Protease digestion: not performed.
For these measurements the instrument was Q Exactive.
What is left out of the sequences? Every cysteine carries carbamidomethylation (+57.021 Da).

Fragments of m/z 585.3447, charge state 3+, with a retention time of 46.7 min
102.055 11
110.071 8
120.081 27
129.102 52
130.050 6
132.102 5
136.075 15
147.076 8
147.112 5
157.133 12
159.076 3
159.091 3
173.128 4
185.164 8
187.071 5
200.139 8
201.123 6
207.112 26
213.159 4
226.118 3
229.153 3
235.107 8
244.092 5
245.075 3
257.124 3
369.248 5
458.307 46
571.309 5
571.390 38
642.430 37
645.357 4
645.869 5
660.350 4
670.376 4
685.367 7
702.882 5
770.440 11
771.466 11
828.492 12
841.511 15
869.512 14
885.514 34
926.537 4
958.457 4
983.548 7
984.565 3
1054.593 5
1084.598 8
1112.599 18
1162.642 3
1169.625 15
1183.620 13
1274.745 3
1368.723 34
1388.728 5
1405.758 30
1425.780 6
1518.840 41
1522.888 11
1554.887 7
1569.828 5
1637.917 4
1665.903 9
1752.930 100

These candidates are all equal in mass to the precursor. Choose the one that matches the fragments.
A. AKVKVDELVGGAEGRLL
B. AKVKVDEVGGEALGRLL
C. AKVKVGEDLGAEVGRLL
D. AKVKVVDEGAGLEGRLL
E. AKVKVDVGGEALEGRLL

Best fit: B

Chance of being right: 0.99
Peak annotations:
132.10 → y1+ +L
458.31 → y4+ +GRL
571.39 → y5+ +L
642.43 → y6+ +A
771.47 → y7+ +E
828.49 → y8+ +G
885.51 → y9+ +G
984.57 → y10+ +V
1554.89 → y15+
200.14 → b2+ +AK
770.44 → b7+
869.51 → b8+ +V
926.54 → b9+ +G
983.55 → b10+ +G
1112.60 → b11+ +E
1183.62 → b12+ +A
841.51 → a8+
1084.60 → a11+
244.09 → int. GGE
102.06 → imm E